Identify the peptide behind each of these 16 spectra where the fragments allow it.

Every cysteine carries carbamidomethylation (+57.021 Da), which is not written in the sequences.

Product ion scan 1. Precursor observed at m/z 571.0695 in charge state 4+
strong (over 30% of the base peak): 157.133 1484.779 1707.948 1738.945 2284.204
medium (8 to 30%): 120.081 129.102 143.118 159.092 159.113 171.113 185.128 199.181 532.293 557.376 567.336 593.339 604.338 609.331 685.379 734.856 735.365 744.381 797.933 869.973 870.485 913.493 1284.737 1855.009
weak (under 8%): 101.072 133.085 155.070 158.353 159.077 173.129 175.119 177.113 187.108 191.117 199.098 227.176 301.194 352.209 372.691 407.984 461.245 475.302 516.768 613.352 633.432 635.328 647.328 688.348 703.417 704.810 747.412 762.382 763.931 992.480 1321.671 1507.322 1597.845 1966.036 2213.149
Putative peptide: ALTGLSPDEIVNQVKDAGLKGR (probable, 90%)
Mods: none | Calculated mass: 2280.2438 Da | Protein: NADH-quinone oxidoreductase subunit F (nuoF, P31979)
Peak labels:
101.07: Imm-Q
157.13: a2
175.12: y1
185.13: b2
301.19: y6++
593.34: y11++
609.33: y17+++
763.93: y14++
869.97: y16++
913.49: y17++
1284.74: y12
1321.67: b13-NH3
1738.95: y16

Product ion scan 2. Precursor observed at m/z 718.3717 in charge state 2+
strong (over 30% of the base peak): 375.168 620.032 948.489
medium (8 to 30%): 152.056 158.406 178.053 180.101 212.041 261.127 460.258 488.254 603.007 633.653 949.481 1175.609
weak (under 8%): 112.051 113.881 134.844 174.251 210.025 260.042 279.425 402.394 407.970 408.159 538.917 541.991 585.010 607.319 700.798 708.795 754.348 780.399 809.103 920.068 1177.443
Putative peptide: LM[Oxidation]NLPAPNPEAPR (probable, 90%)
Mods: oxidation on M2 | Calculated mass: 1434.7289 Da | Protein: Acetyl-coenzyme A carboxylase carboxyl transferase subunit beta (accD, P0A9Q6)
Peak labels:
261.13: b2
375.17: b3
460.26: a4
488.25: b4
780.40: y7
948.49: y9
1175.61: y11

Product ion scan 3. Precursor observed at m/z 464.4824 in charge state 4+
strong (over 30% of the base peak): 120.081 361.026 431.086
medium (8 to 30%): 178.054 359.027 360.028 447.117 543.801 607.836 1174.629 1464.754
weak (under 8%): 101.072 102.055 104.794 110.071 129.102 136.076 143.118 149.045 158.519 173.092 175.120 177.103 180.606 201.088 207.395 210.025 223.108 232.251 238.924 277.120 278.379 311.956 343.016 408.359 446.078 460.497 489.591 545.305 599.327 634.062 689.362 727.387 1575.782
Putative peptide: GGFESYQERVEGNKVR (probable, 90%)
Mods: none | Calculated mass: 1853.9020 Da | Protein: Catalase HPII (katE, P21179)
Peak labels:
101.07: Imm-Q
102.06: Imm-E
120.08: Imm-F
136.08: Imm-Y
175.12: y1
543.80: y9++
599.33: y10-NH3++
607.84: y10++
689.36: y11++
1464.75: y12
1575.78: y13-H2O

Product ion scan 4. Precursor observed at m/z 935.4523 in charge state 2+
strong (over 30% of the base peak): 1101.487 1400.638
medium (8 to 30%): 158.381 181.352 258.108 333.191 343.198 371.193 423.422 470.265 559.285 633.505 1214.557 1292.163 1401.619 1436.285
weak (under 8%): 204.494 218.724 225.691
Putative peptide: AADLVDALGQENNPEWK (probable, 90%)
Mods: none | Calculated mass: 1868.8905 Da | Protein: Respiratory nitrate reductase 1 alpha chain (narG, P09152)
Peak labels:
258.11: b3
333.19: y2
343.20: a4
371.19: b4
470.27: b5
559.29: y4
1101.49: y9
1214.56: y10
1400.64: y12

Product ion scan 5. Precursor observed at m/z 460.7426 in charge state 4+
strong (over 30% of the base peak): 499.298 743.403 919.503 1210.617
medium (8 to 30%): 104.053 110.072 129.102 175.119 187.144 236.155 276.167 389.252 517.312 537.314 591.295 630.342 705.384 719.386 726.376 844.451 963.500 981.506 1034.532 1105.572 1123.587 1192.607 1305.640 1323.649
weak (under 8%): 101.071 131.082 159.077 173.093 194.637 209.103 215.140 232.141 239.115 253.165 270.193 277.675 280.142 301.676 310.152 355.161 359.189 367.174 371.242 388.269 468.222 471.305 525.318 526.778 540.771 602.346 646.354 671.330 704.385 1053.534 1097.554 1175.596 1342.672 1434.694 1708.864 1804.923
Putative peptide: IRTQMSAAHTPEQITR (secure, 99%)
Mods: none | Calculated mass: 1838.9421 Da | Protein: 2-amino-3-ketobutyrate coenzyme A ligase (kbl, P0AB78)
Peak labels:
101.07: Imm-Q
104.05: Imm-M
110.07: Imm-H
131.08: SA-CO internal
159.08: SA internal
175.12: y1
187.14: IT-CO internal
209.10: AH internal
215.14: IT internal
239.12: HT internal
253.17: b2-NH3
270.19: b2
276.17: y2
280.14: AAH internal
310.15: AHT internal
355.16: PEQ internal
359.19: b6++
367.17: SAAH internal
371.24: b3
389.25: y3
471.31: a4
499.30: b4
517.31: y4
526.78: y9++
540.77: b10-NH3++
602.35: a5
630.34: b5
646.35: y5
671.33: y12++
726.38: y6-NH3
743.40: y6
844.45: y7
963.50: y8-H2O
981.51: y8
1034.53: y9-H2O
1097.55: b10
1105.57: y10-H2O
1123.59: y10
1192.61: y11-H2O
1210.62: y11
1305.64: b12-H2O
1323.65: b12
1434.69: b13-NH3
1708.86: y15-H2O

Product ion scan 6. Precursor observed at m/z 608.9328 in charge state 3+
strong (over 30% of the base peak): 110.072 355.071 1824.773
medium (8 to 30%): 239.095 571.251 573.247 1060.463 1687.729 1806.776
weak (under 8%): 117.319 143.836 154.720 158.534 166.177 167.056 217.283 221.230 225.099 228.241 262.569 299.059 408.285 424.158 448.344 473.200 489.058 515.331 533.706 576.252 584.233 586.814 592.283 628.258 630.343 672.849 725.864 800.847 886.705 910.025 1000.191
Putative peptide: HSHEHHADDEPCVVR (probable, 90%)
Mods: only the fixed ones | Calculated mass: 1823.7758 Da | Protein: Glutamate--tRNA ligase (gltX, Q8XBN2)
Peak labels:
110.07: Imm-H
225.10: b2
533.71: b9++
628.26: b5
630.34: y5
800.85: y13++
1060.46: y9
1687.73: y14
1824.77: p

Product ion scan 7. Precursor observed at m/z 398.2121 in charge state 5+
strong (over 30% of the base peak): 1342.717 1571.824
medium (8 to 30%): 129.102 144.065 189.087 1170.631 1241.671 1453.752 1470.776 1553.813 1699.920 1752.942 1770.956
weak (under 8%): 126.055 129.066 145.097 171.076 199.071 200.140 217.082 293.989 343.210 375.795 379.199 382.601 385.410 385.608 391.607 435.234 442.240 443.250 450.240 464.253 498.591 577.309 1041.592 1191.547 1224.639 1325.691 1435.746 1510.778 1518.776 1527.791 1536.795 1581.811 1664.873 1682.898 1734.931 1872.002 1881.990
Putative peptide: DTAKTQTAERPSTTRPAR (secure, 99%)
Mods: none | Calculated mass: 1986.0243 Da | Protein: Cell division protein DamX (damX, P11557)
Peak labels:
189.09: a2
199.07: b2-H2O
200.14: AK internal
217.08: b2
343.21: y3
442.24: RPST internal
443.25: y8++
577.31: y10-NH3++
1041.59: y9
1170.63: y10
1224.64: y11-NH3
1241.67: y11
1325.69: y12-NH3
1342.72: y12
1453.75: y13-NH3
1470.78: y13
1553.81: y14-H2O
1571.82: y14
1682.90: y15-NH3
1699.92: y15
1752.94: y16-H2O
1770.96: y16
1872.00: y17

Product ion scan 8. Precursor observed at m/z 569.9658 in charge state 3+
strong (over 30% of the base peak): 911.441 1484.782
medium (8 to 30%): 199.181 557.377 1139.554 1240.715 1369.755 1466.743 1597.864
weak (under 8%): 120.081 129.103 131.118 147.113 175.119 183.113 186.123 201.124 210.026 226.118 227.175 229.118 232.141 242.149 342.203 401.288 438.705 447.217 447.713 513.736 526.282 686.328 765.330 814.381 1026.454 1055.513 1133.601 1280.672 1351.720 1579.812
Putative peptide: LQDAFPVLYTGRDGR (probable, 90%)
Mods: none | Calculated mass: 1706.8740 Da | Protein: Glycine dehydrogenase (decarboxylating) (gcvP, Q8XD33)
Peak labels:
120.08: Imm-F
175.12: y1
232.14: y2
242.15: b2
1133.60: y10
1280.67: y11
1351.72: y12
1466.74: y13

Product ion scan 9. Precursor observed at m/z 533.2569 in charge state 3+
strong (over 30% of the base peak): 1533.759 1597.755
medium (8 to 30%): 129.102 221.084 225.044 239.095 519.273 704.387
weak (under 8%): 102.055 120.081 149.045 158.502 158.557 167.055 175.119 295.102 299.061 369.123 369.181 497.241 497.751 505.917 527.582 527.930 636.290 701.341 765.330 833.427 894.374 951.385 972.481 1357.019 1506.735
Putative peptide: M[Oxidation]RAGGFEEGKACLR (probable, 90%)
Mods: oxidation on M1 | Calculated mass: 1596.7501 Da | Protein: Glutamine--tRNA ligase (glnS, P00962)
Peak labels:
102.06: Imm-E
120.08: Imm-F
175.12: y1
519.27: y4
527.58: p-NH3+++
636.29: b6
704.39: y6
765.33: b7
833.43: y7
894.37: b8
951.39: b9
1597.76: p

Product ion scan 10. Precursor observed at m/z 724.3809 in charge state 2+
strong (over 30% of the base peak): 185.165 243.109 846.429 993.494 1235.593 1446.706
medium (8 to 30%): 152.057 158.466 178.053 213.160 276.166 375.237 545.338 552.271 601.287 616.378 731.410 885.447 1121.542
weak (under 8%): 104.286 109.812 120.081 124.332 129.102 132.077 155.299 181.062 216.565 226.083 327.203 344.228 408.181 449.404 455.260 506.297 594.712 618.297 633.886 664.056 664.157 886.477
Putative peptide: VLNQFDDAGIVTR (secure, 99%)
Mods: none | Calculated mass: 1446.7467 Da | Protein: Ferric uptake regulation protein (fur, P0A9B1)
Peak labels:
120.08: Imm-F
185.17: a2
213.16: b2
243.11: NQ internal
276.17: y2
327.20: b3
375.24: y3
455.26: b4
545.34: y5
552.27: y10-H2O++
616.38: y6
618.30: y11++
731.41: y7
846.43: y8
993.49: y9
1121.54: y10
1235.59: y11

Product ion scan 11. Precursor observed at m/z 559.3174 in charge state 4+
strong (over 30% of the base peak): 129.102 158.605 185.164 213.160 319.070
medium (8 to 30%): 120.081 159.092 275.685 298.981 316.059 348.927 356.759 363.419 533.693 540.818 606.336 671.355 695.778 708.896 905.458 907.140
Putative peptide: IVIVGGGAGGLEMATQLGHKLGR (uncertain, 60%); another sequence or form (uncertain, 40%)
Peak labels:
185.16: a2
213.16: b2
540.82: y10++
606.34: y11++
905.46: y19++

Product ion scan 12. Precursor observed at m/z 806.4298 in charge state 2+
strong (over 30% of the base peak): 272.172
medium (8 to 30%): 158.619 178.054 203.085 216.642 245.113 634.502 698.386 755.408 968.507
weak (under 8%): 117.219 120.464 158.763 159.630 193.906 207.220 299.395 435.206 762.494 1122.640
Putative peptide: AMLNTLNVGPTLDPR (probable, 90%)
Mods: none | Calculated mass: 1610.8450 Da | Protein: ECA polysaccharide chain length modulation protein (wzzE, P0AG01)
Peak labels:
203.09: b2
272.17: y2
698.39: y6
755.41: y7
968.51: y9

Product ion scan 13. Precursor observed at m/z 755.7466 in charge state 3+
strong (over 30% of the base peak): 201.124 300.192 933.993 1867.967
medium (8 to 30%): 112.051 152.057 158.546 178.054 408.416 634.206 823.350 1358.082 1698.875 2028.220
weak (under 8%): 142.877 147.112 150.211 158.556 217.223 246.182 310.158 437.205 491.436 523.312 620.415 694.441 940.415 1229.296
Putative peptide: SIVVPAPEAQNDPRFVLADVK (probable, 90%)
Mods: none | Calculated mass: 2264.2165 Da | Protein: Hexitol phosphatase B (hxpB, P77247)
Peak labels:
147.11: y1
201.12: b2
246.18: y2
300.19: b3
933.99: y17++
1698.88: y15

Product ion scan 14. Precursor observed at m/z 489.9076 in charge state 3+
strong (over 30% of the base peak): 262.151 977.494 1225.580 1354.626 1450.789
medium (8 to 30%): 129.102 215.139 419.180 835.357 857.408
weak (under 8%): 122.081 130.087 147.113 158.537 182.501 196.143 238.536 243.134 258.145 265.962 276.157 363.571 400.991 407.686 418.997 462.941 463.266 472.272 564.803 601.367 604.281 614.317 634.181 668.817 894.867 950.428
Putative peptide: IESGRATFNSEEK (probable, 90%)
Mods: none | Calculated mass: 1466.7001 Da | Protein: 2-oxoglutarate dehydrogenase E1 component (sucA, P0AFG5)
Peak labels:
129.10: y1-H2O
130.09: y1-NH3
147.11: y1
215.14: a2
243.13: b2
258.15: y2-H2O
276.16: y2
668.82: y12-H2O++
1225.58: y11
1354.63: y12

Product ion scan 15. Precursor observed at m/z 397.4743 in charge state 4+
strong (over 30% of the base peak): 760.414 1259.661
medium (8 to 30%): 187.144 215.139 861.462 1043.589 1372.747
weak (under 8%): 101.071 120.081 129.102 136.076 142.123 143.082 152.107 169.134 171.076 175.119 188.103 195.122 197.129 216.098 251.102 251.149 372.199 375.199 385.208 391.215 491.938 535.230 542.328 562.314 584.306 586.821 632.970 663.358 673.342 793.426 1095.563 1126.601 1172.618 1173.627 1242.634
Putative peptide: LTISEGRYHQVKR (secure, 99%)
Mods: none | Calculated mass: 1585.8689 Da | Protein: Ribosomal small subunit pseudouridine synthase A (rsuA, P0AA45)
Peak labels:
101.07: Imm-Q
136.08: Imm-Y
175.12: y1
187.14: a2
197.13: b2-H2O
215.14: b2
491.94: y12+++
584.31: b10-H2O++
586.82: y9++
1043.59: y8
1172.62: y9
1173.63: y9 isotope
1242.63: y10-NH3
1259.66: y10
1372.75: y11

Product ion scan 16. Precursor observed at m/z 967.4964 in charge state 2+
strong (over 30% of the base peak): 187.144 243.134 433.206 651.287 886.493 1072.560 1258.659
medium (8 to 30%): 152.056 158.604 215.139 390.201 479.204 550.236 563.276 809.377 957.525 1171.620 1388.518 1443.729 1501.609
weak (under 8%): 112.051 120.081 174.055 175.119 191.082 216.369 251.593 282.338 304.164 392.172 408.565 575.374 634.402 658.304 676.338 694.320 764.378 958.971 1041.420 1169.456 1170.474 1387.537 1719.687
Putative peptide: LEFTGQSVDAPLLSETAR (secure, 99%)
Mods: none | Calculated mass: 1932.9793 Da | Protein: Methionine import ATP-binding protein MetN (metN, P63356)
Peak labels:
120.08: Imm-F
175.12: y1
215.14: a2
243.13: b2
390.20: b3
563.28: y5
676.34: b6
764.38: y15-NH3++
886.49: y8
957.53: y9
958.97: p-NH3++
1072.56: y10
1171.62: y11
1258.66: y12
1443.73: y14

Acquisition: Origin (species): Escherichia coli. For digestion, trypsin was used. Spectrometer: Q Exactive Plus. Charge deconvolution was applied to those fragments whose charge was readable.